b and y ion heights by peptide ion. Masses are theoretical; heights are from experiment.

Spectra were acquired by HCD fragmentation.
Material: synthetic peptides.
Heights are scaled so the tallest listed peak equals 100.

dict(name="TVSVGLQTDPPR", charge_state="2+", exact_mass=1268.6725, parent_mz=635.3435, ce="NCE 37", peakList={175.12: (11, "y1+"), 201.12: (15, "b2+"), 272.17: (2, "y2+"), 288.16: (6, "b3+"), 369.22: (100, "y3+"), 585.30: (3, "y5+"), 713.36: (5, "y6+"), 826.44: (2, "y7+"), 883.46: (12, "y8+"), 982.53: (2, "y9+"), 1069.56: (10, "y10+")})

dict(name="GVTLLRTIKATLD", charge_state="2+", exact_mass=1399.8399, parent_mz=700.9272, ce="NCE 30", peakList={157.10: (21, "b2+"), 247.13: (50, "y2+"), 258.14: (43, "b3+"), 348.18: (21, "y3+"), 371.23: (14, "b4+"), 419.21: (21, "y4+"), 527.34: (71, "b10++"), 547.31: (29, "y5+"), 577.87: (79, "b11++"), 622.88: (36, "y11++"), 634.41: (43, "b12++"), 640.41: (21, "b6+"), 741.46: (14, "b7+"), 854.55: (100, "b8+"), 917.54: (14, "y8+"), 982.64: (71, "b9+"), 1030.63: (14, "y9+"), 1053.68: (43, "b10+"), 1154.73: (7, "b11+"), 1244.76: (14, "y11+")})

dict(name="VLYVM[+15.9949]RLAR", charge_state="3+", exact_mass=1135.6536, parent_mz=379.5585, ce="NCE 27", peakList={175.12: (6, "y1+"), 213.16: (11, "b2+"), 331.69: (2, "y5++"), 381.23: (9, "y6++"), 462.76: (100, "y7++"), 519.30: (53, "y8++")})

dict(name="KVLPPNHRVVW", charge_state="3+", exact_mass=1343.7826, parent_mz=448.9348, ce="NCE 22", peakList={205.10: (33, "y1+"), 304.17: (5, "y2+"), 341.25: (10, "b3+"), 348.70: (10, "y5++"), 438.31: (5, "b4+"), 502.77: (100, "y8++"), 521.32: (14, "b9++"), 559.32: (71, "y9++"), 570.85: (57, "b10++"), 608.85: (43, "y10++"), 696.39: (14, "y5+"), 907.49: (10, "y7+"), 1004.54: (5, "y8+")})

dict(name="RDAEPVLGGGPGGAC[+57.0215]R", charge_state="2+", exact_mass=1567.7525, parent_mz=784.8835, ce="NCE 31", peakList={175.12: (39, "y1+"), 272.14: (34, "b2+"), 343.17: (8, "b3+"), 463.21: (6, "y4+"), 472.22: (84, "b4+"), 549.28: (7, "y12++"), 617.28: (8, "y6+"), 668.34: (19, "b6+"), 731.33: (11, "y8+"), 781.42: (22, "b7+"), 788.35: (32, "y9+"), 838.44: (12, "b8+"), 895.46: (9, "b9+"), 901.43: (29, "y10+"), 952.48: (22, "b10+"), 1000.50: (5, "y11+"), 1097.55: (100, "y12+"), 1106.56: (10, "b12+"), 1226.59: (6, "y13+"), 1234.62: (12, "b14+"), 1297.63: (36, "y14+"), 1394.65: (13, "b15+"), 1412.66: (29, "y15+")})

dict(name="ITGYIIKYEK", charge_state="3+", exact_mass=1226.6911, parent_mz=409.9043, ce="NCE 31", peakList={147.11: (32, "y1+"), 215.14: (10, "b2+"), 276.16: (20, "y2+"), 397.24: (12, "y6++"), 435.22: (13, "b4+"), 439.22: (81, "y3+"), 478.78: (13, "y7++"), 507.29: (20, "y8++"), 557.81: (16, "y9++"), 567.31: (69, "y4+"), 680.40: (100, "y5+"), 793.48: (64, "y6+"), 956.55: (12, "y7+"), 1013.57: (8, "y8+")})

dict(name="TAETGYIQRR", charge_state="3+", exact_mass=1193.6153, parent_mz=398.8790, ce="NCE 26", peakList={173.09: (15, "b2+"), 175.12: (3, "y1+"), 302.13: (1, "b3+"), 368.22: (1, "y5++"), 396.73: (9, "y6++"), 447.25: (34, "y7++"), 511.77: (100, "y8++"), 547.29: (48, "y9++")})

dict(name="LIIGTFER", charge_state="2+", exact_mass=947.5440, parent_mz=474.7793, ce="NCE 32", peakList={175.12: (9, "y1+"), 227.18: (21, "b2+"), 304.16: (2, "y2+"), 451.23: (3, "y3+"), 552.28: (7, "y4+"), 609.30: (44, "y5+"), 722.38: (100, "y6+"), 835.47: (7, "y7+")})

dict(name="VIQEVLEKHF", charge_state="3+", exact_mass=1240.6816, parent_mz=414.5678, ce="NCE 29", peakList={213.16: (45, "b2+"), 337.19: (19, "y5++"), 341.22: (34, "b3+"), 386.72: (21, "y6++"), 431.24: (62, "y3+"), 451.24: (9, "y7++"), 470.26: (13, "b4+"), 515.27: (19, "y8++"), 560.28: (83, "y4+"), 571.81: (21, "y9++"), 673.37: (100, "y5+"), 772.44: (79, "y6+"), 901.48: (81, "y7+"), 1029.54: (15, "y8+")})